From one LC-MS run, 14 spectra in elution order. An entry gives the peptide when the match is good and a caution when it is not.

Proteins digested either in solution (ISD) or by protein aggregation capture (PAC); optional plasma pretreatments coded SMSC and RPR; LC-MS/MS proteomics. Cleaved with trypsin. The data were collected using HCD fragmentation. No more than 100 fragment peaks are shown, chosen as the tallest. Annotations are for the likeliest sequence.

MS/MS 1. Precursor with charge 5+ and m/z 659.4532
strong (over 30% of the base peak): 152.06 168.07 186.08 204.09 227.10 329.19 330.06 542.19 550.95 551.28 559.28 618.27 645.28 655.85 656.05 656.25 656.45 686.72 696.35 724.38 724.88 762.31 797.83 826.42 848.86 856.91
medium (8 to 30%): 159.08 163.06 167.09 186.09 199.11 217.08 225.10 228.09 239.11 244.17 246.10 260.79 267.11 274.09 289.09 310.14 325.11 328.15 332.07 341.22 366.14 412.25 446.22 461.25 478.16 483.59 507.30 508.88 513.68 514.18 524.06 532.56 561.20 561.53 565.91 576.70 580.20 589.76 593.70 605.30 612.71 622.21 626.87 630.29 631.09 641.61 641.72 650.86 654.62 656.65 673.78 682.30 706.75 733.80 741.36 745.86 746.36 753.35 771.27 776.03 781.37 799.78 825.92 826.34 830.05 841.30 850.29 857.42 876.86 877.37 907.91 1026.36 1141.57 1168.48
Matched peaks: 329.19 y3 | 559.28 y5 | 696.35 y6 | 589.76 y9^2 | 618.27 y10^2 | 682.30 y11^2 | 762.31 y12^2 | 797.83 y13^2 | 826.34 y14^2 | 876.86 y15^2 | 478.16 b8^2 | 1026.36 b9 | 513.68 b9^2 | 593.70 b10^2 | 706.75 b12^2 | 771.27 b13^2 | 850.29 b15^2 | 673.78 y11-NH3^2 | 841.30 b15-H2O^2 | 655.85 precursor-H2O^5 | 656.05 precursor-NH3^5 | 289.09 int(GAC(+57.02)) | 310.14 int(PET-H2O) | 328.15 int(PET) | 656.25 precursor-NH3^5 isotope | 656.45 precursor-NH3^5 2nd isotope | 656.65 precursor-NH3^5 3rd isotope | 877.37 y15^2 isotope
Likeliest peptide: C(+57.02)SC(+57.02)HGHSEAC(+57.02)EPETGAC(+57.02)QGC(+57.02)QH(+57.02)HTEGPR (55%); C(+57.02)SC(+57.02)HGHSEAC(+57.02)EPETGAC(+57.02)QGC(+57.02)QHH(+57.02)TEGPR (15%)
The doubt is over which residue is modified.

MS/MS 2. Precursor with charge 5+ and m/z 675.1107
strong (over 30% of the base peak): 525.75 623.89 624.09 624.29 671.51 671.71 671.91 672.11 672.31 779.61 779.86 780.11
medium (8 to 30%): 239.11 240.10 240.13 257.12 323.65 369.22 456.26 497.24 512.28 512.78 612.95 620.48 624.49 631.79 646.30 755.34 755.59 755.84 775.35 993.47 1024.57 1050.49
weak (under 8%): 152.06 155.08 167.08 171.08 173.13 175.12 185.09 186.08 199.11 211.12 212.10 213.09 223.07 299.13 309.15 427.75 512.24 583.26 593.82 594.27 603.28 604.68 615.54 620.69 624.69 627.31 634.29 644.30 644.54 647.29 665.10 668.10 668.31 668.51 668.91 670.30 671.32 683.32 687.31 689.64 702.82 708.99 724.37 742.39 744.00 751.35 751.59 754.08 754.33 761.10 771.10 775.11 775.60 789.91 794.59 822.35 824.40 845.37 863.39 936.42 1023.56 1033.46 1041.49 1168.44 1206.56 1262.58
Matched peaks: 175.12 y1 | 369.22 y3 | 456.26 y4 | 824.40 y7 | 1050.49 y9 | 525.75 y9^2 | 583.26 y10^2 | 1262.58 y11 | 631.79 y11^2 | 744.00 y20^3 | 936.42 y25^3 | 623.89 y28^5 | 257.12 b2 | 1033.46 y9-NH3 | 751.35 y13-H2O^2 | 239.11 b2-H2O | 240.10 b2-NH3 | 634.29 b6-H2O | 671.51 precursor-H2O^5 | 671.71 precursor-NH3^5 | 299.13 int(PNS) | 309.15 int(PPN) | 624.09 y28^5 isotope | 624.29 y28^5 2nd isotope | 624.49 y28^5 3rd isotope | 671.91 precursor-NH3^5 isotope | 672.11 precursor-NH3^5 2nd isotope | 672.31 precursor-NH3^5 3rd isotope
Likeliest peptide: QQPPNSFSQQHSETQGAEKPDPESSH(+57.02)SPPR (35%)

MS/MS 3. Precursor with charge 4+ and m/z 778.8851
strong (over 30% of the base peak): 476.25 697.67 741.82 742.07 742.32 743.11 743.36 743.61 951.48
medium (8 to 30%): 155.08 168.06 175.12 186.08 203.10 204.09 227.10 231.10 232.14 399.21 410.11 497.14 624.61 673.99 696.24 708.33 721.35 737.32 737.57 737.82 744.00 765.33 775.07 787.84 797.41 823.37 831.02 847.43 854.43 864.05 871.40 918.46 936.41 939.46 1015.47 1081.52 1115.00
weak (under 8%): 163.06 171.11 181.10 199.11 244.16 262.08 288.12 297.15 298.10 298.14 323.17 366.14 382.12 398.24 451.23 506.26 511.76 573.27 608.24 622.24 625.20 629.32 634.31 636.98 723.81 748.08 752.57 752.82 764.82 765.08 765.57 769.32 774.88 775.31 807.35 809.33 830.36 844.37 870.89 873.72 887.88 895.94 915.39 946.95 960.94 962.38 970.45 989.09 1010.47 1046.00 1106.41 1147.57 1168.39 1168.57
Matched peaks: 244.16 y2 | 629.32 y7 | 797.41 y9 | 399.21 y9^2 | 854.43 y10 | 951.48 y11 | 476.25 y11^2 | 511.76 y12^2 | 231.10 b2 | 288.12 b3 | 1015.47 b10 | 1010.47 b19^2 | 673.99 b19^3 | 1046.00 b20^2 | 697.67 b20^3 | 1081.52 b21^2 | 721.35 b21^3 | 203.10 a2 | 297.15 int(AAPG) | 298.14 int(AEP) | 323.17 int(APGP) | 451.23 int(PGPAAG)
Likeliest peptide: TEGAAEAK(+57.02)AEPPKAPEQEQAAPGPAAGGEAPK (15%); TEGAAEAKAE(+57.02)PPKAPEQEQAAPGPAAGGEAPK (10%); TEGAAE(+57.02)AKAEPPKAPEQEQAAPGPAAGGEAPK (10%)
The doubt is over which residue is modified.

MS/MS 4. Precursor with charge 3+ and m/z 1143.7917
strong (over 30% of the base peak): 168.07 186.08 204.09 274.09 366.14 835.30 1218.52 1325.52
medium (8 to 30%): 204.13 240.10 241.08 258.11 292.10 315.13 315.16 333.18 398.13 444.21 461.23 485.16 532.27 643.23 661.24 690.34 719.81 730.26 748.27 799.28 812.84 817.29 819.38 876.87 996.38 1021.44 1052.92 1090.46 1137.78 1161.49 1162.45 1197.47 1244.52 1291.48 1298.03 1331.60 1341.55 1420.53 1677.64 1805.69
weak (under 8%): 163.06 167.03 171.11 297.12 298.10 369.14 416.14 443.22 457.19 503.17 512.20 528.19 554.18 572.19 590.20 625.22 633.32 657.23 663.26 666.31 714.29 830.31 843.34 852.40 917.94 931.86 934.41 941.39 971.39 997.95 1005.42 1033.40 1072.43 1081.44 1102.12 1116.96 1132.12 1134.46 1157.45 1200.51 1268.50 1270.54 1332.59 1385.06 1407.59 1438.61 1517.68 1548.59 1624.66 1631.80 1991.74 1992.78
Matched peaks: none made
Likeliest peptide: unknown

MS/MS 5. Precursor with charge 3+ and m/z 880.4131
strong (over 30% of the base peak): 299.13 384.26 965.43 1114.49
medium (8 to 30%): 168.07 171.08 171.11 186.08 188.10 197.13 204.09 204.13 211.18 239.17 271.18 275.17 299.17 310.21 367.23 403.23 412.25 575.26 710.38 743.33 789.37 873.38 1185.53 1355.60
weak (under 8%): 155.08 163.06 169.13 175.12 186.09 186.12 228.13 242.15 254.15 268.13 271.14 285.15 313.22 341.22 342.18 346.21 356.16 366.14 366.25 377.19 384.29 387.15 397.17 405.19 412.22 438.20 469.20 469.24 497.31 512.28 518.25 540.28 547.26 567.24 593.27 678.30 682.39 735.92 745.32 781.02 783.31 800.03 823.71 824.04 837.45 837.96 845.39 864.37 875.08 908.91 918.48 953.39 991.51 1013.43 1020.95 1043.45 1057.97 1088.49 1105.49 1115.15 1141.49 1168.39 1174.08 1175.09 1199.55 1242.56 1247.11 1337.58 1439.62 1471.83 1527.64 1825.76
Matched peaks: 204.13 y2 | 275.17 y3 | 346.21 y4 | 403.23 y5 | 518.25 y6 | 789.37 y9 | 1088.49 y12 | 1185.53 y13 | 593.27 y13^2 | 1242.56 y14 | 1355.60 y15 | 678.30 y15^2 | 908.91 y20^2 | 965.43 y21^2 | 1057.97 y23^2 | 1114.49 y24^2 | 1199.55 y26^2 | 800.03 y26^3 | 823.71 y27^3 | 171.11 b2 | 242.15 b3 | 299.17 b4 | 412.25 b5 | 710.38 b8 | 186.12 y2-H2O | 1337.58 y15-H2O | 1020.95 y22-NH3^2 | 1105.49 y24-H2O^2 | 271.18 a4 | 384.26 a5 | 682.39 a8 | 155.08 int(GP) | 171.08 int(P(+15.99)G) | 186.09 int(GQ) | 268.13 int(P(+15.99)GP) | 299.13 int(P(+15.99)GQ) | 356.16 int(GQP(+15.99)G) | 387.15 int(P(+15.99)GTD) | 397.17 int(PP(+15.99)GE) | 405.19 int(PP(+15.99)GH) | 412.22 int(LP(+15.99)GQ) | 438.20 int(P(+15.99)GPP(+15.99)G) | 469.20 int(P(+15.99)GQP(+15.99)G) | 567.24 int(P(+15.99)GPP(+15.99)GE) | 575.26 int(P(+15.99)GPP(+15.99)GH) | 824.04 y27^3 isotope
Likeliest peptide: GLAGLP(+15.99)GQP(+15.99)GPP(+15.99)GHP(+15.99)GPP(+15.99)GEP(+15.99)GTDGAAGK (70%)

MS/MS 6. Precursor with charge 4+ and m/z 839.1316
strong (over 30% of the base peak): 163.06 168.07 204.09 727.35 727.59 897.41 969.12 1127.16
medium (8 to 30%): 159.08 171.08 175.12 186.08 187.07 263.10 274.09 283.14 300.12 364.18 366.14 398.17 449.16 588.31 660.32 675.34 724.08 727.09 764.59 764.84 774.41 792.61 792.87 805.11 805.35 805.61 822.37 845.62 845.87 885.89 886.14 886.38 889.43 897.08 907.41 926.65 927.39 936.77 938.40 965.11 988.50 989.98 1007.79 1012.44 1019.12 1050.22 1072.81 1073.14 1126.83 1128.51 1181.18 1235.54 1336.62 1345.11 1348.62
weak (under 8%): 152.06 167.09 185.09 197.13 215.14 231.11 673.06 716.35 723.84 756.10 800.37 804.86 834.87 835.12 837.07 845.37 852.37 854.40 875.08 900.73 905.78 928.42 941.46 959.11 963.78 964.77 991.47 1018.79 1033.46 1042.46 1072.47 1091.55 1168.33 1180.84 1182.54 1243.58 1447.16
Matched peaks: 175.12 y1 | 588.31 y5 | 675.34 y6 | 774.41 y7 | 889.43 y8 | 988.50 y9 | 800.37 y15^2 | 941.46 y17^2 | 989.98 y18^2 | 660.32 y18^3 | 875.08 y23^3 | 936.77 y25^3 | 969.12 y26^3 | 792.61 y28^4 | 187.07 b2 | 449.16 b4 | 159.08 a2 | 834.87 precursor-NH3^4 | 792.87 y28^4 isotope | 835.12 precursor-NH3^4 isotope
Likeliest peptide: GEFDPGQDTYQHPPK(+57.02)DSSGQHVDVSPTSQR (35%)

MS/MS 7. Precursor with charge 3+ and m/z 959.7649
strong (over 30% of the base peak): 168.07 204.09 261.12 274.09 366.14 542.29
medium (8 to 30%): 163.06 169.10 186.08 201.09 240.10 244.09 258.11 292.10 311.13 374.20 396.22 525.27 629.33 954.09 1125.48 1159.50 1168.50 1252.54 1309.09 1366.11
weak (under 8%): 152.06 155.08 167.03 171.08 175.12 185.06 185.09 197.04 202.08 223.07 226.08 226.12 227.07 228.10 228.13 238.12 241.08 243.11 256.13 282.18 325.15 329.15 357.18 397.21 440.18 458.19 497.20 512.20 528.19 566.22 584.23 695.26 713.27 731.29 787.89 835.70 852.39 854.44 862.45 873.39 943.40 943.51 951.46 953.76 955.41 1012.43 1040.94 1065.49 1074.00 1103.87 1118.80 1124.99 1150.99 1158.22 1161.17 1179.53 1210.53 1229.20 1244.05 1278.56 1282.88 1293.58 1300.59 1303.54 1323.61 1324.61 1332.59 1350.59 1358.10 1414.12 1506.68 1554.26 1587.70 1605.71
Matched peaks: 261.12 y2 | 374.20 y3 | 542.29 y5 | 629.33 y6 | 854.44 y9 | 787.89 y16^2 | 1074.00 y22^2 | 258.11 b2 | 329.15 b3 | 458.19 b4 | 731.29 b7 | 1303.54 b13 | 955.41 b19^2 | 1012.43 b20^2 | 1040.94 b21^2 | 1124.99 b23^2 | 1168.50 b24^2 | 1252.54 b26^2 | 1309.09 b27^2 | 1366.11 b28^2 | 243.11 y2-H2O | 244.09 y2-NH3 | 357.18 y3-NH3 | 525.27 y5-NH3 | 951.46 y10-NH3 | 1065.49 y22-NH3^2 | 240.10 b2-H2O | 241.08 b2-NH3 | 311.13 b3-H2O | 440.18 b4-H2O | 497.20 b5-H2O | 584.23 b6-H2O | 713.27 b7-H2O | 1159.50 b24-H2O^2 | 1300.59 b27-NH3^2 | 953.76 precursor-H2O^3 | 954.09 precursor-NH3^3 | 155.08 int(GP) | 169.10 int(PA) | 185.09 int(SP) | 201.09 int(AE) | 226.12 int(GPA) | 228.13 int(LN) | 238.12 int(PAS-H2O) | 256.13 int(PAS) | 282.18 int(PAL) | 396.22 int(PALN) | 1125.48 b23^2 isotope
Likeliest peptide: EQAEGSEPTSGTEGPEHSVNGPASPALNQ (90%)
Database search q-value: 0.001

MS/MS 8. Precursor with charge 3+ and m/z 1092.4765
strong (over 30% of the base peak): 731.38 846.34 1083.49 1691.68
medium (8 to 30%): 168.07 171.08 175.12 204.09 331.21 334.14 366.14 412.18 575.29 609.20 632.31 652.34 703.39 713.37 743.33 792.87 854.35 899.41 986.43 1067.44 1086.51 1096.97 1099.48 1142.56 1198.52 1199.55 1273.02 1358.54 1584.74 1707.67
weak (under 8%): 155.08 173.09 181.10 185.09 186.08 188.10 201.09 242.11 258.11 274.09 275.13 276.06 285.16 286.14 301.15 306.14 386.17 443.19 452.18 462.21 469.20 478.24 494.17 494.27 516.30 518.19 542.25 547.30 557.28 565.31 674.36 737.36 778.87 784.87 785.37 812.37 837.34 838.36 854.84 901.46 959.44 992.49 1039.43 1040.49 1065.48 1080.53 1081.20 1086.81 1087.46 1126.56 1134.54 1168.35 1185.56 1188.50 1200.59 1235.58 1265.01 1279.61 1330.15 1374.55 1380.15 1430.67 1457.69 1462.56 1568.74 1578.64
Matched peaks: 175.12 y1 | 331.21 y3 | 494.27 y4 | 565.31 y5 | 652.34 y6 | 812.37 y7 | 899.41 y8 | 986.43 y9 | 1083.49 y10 | 542.25 y10^2 | 1198.52 y11 | 1358.54 y12 | 1578.64 y14 | 1691.68 y15 | 846.34 y15^2 | 1067.44 y20^2 | 1273.02 y24^2 | 155.08 b2 | 462.21 b5 | 575.29 b6 | 632.31 b7 | 731.38 b8 | 901.46 b10 | 1142.56 b12 | 1584.74 b17 | 792.87 b17^2 | 959.44 b20^2 | 1096.97 b22^2 | 1065.48 y10-H2O | 837.34 y15-H2O^2 | 557.28 b6-H2O | 713.37 b8-H2O | 547.30 a6 | 703.39 a8 | 171.08 int(P(+15.99)G) | 173.09 int(P(+15.99)S-CO) | 185.09 int(PS) | 201.09 int(P(+15.99)S) | 242.11 int(P(+15.99)Q) | 258.11 int(GP(+15.99)S) | 276.06 int(C(+57.02)D) | 334.14 int(P(+15.99)GY) | 386.17 int(QGP(+15.99)S) | 412.18 int(P(+15.99)GP(+15.99)Q) | 469.20 int(P(+15.99)GP(+15.99)QG) | 478.24 int(P(+15.99)GHLG) | 494.17 int(P(+15.99)GYC(+57.02)) | 609.20 int(P(+15.99)GYC(+57.02)D)
Likeliest peptide: GPP(+15.99)GHLGVP(+15.99)GP(+15.99)QGP(+15.99)SGQP(+15.99)GYC(+57.02)DPSSC(+57.02)SAYGVR (65%); GP(+15.99)PGHLGVP(+15.99)GP(+15.99)QGP(+15.99)SGQP(+15.99)GYC(+57.02)DPSSC(+57.02)SAYGVR (5%)
The doubt is over which residue is modified.

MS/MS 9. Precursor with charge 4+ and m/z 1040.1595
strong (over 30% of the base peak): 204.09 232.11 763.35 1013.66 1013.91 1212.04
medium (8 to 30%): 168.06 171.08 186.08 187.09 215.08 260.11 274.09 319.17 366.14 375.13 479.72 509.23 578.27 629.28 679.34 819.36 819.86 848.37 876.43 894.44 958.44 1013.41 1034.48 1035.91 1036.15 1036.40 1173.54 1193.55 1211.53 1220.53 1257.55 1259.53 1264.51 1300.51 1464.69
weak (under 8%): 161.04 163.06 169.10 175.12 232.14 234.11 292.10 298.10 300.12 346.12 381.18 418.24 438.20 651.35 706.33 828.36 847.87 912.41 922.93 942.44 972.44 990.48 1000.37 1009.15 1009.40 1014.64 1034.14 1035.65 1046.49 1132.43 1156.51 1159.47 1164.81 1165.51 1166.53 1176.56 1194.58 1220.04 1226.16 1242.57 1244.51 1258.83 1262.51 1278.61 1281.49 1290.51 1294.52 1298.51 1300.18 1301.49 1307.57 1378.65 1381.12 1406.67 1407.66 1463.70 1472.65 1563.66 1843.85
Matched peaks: 175.12 y1 | 232.14 y2 | 319.17 y3 | 418.24 y4 | 578.27 y5 | 706.33 y6 | 763.35 y7 | 876.43 y8 | 990.48 y9 | 1563.66 y14 | 1300.18 y34^3 | 260.11 b2 | 375.13 b3 | 1132.43 b29^3 | 232.11 a2 | 1035.65 precursor-H2O^4 | 1035.91 precursor-NH3^4 | 300.12 int(PSD) | 346.12 int(GQC(+57.02)) | 1036.15 precursor-NH3^4 isotope | 1036.40 precursor-NH3^4 2nd isotope | 1300.51 y34^3 isotope
Likeliest peptide: C(+57.02)VDGQC(+57.02)IC(+57.02)HEGFTGLDC(+57.02)GQH(+15.99)SC(+57.02)PSDC(+57.02)NNLGQC(+57.02)VSGR (10%); C(+57.02)VDGQC(+57.02)IC(+57.02)H(+15.99)EGFTGLDC(+57.02)GQHSC(+57.02)PSDC(+57.02)NNLGQC(+57.02)VSGR (10%); C(+57.02)VDGQC(+57.02)IC(+57.02)HEGFTGLDC(+57.02)GQHSC(+57.02)P(+15.99)SDC(+57.02)NNLGQC(+57.02)VSGR (10%)
The doubt is over which residue is modified.

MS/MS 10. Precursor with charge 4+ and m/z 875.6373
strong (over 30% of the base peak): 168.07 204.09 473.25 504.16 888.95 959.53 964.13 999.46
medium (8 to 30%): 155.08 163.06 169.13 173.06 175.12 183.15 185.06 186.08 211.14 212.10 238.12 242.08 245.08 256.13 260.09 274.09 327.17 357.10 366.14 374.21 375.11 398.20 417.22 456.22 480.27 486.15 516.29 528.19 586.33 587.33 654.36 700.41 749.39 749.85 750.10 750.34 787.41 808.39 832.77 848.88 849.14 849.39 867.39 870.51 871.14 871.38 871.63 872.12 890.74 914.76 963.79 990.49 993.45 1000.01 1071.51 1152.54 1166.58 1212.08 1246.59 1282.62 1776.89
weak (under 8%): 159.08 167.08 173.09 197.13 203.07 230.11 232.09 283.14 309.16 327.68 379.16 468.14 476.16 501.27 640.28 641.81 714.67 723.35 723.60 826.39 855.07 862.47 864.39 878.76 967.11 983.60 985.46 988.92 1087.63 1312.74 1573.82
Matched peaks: none made
Likeliest peptide: unassigned

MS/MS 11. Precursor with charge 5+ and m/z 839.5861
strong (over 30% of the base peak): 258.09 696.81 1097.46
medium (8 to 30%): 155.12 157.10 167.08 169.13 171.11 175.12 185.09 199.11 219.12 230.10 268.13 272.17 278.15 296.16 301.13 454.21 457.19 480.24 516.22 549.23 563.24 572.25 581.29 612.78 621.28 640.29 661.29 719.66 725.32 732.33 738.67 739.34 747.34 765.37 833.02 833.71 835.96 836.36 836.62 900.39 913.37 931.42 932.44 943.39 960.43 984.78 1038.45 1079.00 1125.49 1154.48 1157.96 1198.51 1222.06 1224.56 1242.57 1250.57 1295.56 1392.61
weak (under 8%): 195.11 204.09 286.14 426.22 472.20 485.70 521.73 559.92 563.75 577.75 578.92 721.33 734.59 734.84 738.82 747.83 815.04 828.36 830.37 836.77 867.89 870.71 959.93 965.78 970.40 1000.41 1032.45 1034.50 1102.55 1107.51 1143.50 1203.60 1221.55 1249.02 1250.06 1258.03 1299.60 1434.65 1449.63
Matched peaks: none made
Likeliest peptide: unassigned

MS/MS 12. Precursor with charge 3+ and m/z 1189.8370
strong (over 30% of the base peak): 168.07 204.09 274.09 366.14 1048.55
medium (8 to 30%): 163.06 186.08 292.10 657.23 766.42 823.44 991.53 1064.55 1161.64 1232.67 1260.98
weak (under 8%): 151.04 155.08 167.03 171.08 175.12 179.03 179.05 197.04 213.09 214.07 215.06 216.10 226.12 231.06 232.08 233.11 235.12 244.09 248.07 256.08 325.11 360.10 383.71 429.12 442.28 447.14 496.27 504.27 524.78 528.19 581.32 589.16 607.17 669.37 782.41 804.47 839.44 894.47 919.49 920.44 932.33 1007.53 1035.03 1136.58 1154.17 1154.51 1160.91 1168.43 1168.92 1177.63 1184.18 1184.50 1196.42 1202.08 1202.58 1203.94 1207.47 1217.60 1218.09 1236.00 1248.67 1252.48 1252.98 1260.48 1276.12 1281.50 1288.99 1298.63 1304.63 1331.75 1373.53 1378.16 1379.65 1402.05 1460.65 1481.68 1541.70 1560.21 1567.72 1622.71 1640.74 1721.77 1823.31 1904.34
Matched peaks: 175.12 y1 | 442.28 y4 | 669.37 y7 | 766.42 y8 | 383.71 y8^2 | 823.44 y9 | 894.47 y10 | 991.53 y11 | 496.27 y11^2 | 1048.55 y12 | 524.78 y12^2 | 1161.64 y13 | 581.32 y13^2 | 1232.67 y14 | 1331.75 y15 | 231.06 b2 | 360.10 b3 | 447.14 b4 | 607.17 b5 | 932.33 b8 | 1168.43 b20^2 | 1203.94 b21^2 | 1260.48 b22^2 | 1288.99 b23^2 | 429.12 b4-H2O | 589.16 b5-H2O | 226.12 int(GPA) | 1168.92 b20^2 isotope | 1260.98 b22^2 isotope
Likeliest peptide: DDESC(+57.02)PDLP(+15.99)HSC(+57.02)SC(+57.02)SETNEVALGPAGPP(+15.99)GGPGLR (25%)

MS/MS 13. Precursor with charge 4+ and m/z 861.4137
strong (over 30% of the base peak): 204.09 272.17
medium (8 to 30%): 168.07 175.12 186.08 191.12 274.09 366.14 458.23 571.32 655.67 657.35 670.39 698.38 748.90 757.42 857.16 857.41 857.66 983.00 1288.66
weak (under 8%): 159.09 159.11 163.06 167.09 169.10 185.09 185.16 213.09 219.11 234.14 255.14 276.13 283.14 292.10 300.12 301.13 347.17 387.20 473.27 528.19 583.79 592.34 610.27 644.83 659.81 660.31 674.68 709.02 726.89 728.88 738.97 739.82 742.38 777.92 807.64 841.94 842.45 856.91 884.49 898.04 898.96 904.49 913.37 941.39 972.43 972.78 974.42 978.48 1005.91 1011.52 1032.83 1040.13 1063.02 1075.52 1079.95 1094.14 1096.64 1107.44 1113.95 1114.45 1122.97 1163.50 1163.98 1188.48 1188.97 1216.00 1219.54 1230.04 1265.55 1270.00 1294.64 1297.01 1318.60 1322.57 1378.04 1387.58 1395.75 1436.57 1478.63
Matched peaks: 234.14 y2 | 473.27 y5 | 657.35 y7 | 1096.64 y11 | 592.34 y12^2 | 1395.75 y14 | 698.38 y14^2 | 748.90 y15^2 | 841.94 y16^2 | 898.96 y17^2 | 983.00 y19^2 | 655.67 y19^3 | 1063.02 y20^2 | 709.02 y20^3 | 1032.83 y28^3 | 1075.52 y29^3 | 219.11 b2 | 347.17 b3 | 1219.54 b10 | 610.27 b10^2 | 1318.60 b11 | 659.81 b11^2 | 1478.63 b12 | 739.82 b12^2 | 191.12 a2 | 856.91 precursor-H2O^4 | 857.16 precursor-NH3^4 | 283.14 int(PAN) | 300.12 int(PDS) | 159.09 Imm-W | 660.31 b11^2 isotope | 857.41 precursor-NH3^4 isotope | 857.66 precursor-NH3^4 2nd isotope
Likeliest peptide: AFQYVETH(+57.02)GEVC(+57.02)PANWTPDSPTIKPSPAASK (40%); AFQYVE(+57.02)THGEVC(+57.02)PANWTPDSPTIKPSPAASK (15%); AFQYVETHGE(+57.02)VC(+57.02)PANWTPDSPTIKPSPAASK (15%)
The doubt is over which residue is modified.

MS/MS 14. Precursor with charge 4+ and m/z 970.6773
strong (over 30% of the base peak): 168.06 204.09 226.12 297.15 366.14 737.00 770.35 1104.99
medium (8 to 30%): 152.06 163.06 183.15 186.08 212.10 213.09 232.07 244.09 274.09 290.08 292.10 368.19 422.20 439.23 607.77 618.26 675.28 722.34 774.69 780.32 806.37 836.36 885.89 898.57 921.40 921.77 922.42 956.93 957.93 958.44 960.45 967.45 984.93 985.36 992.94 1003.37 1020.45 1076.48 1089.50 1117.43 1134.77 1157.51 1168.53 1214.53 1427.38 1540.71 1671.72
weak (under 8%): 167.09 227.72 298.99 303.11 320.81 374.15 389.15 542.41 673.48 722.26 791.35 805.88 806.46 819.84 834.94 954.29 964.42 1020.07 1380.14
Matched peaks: 618.26 y5 | 675.28 y6 | 1214.53 y11 | 607.77 y11^2 | 770.35 y14^2 | 805.88 y15^2 | 885.89 y16^2 | 921.40 y17^2 | 956.93 y18^2 | 1104.99 y21^2 | 737.00 y21^3 | 774.69 y22^3 | 921.77 y26^3 | 1003.37 b10 | 1117.43 b11 | 1671.72 b16 | 985.36 b10-H2O | 244.09 int(DAG) | 297.15 int(PQA) | 303.11 int(AAC(+57.02)) | 368.19 int(PQAA) | 374.15 int(AAAC(+57.02)) | 389.15 int(C(+57.02)EV) | 439.23 int(PQAAA)
Likeliest peptide: GDQDAGAC(+57.02)EVNPLAC(+57.02)LPQAAAC(+57.02)APDLPAFSHGGFSH(+57.02)N (35%)